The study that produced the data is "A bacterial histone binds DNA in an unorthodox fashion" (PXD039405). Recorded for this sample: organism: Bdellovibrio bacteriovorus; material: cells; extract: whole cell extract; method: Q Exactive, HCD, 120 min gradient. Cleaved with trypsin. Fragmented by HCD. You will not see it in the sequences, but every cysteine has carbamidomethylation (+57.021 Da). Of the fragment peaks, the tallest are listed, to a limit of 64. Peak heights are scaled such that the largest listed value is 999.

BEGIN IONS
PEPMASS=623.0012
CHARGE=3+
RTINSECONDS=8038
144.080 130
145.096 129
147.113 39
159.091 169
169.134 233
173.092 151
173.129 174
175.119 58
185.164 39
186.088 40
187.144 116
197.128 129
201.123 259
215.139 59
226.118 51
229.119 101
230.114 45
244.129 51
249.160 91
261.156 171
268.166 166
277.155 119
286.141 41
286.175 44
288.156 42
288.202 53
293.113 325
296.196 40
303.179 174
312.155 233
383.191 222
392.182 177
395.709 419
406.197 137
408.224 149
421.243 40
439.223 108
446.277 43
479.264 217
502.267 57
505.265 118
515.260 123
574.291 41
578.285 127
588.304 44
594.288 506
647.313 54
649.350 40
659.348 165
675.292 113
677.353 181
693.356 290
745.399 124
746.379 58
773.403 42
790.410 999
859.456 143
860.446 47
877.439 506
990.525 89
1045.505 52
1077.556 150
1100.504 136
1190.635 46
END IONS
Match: ATLYEVISLSPVDAFNK
Match confidence: 0.99
Close rivals: none close
Formula: C86H135N19O27
Calculated mass: 1865.9775 Da
Precursor mass error: +2.3 ppm
Matched intensity: 79%
Backbone bonds with an ion: 14 of 16
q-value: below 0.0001
From protein: Uncharacterized protein (Bd0895, Q6MPG0)
Location: 486-502
Species: Bdellovibrio bacteriovorus
Stretches of unproven order: A1-T2, Y4-E5
Matched peaks: a2+ = 145.096; y1+ = 147.113; internal PV-CO = 169.134; b2+ = 173.092; internal IS-CO = 173.129; internal TL-CO = 187.144; internal PV = 197.128; internal IS = 201.123; internal TL = 215.139; internal EV = 229.119; y2-NH3+ = 244.129; internal LY-CO = 249.160; y2+ = 261.156; b3-H2O+ = 268.166; internal LY = 277.155; internal VDA = 286.141; b3+ = 286.175; internal SLS = 288.156; internal YE = 293.113; internal PVD = 312.155; internal PVDA = 383.191; internal YEV = 392.182; y7++ = 395.709; internal LYE = 406.197; y3+ = 408.224; y8++ = 439.223; y4+ = 479.264; internal LYEV = 505.265; b5+ = 578.285; y5+ = 594.288; b6+ = 677.353; y6+ = 693.356; y7+ = 790.410; b8-H2O+ = 859.456; y8+ = 877.439; y9+ = 990.525; y10+ = 1077.556; y11+ = 1190.635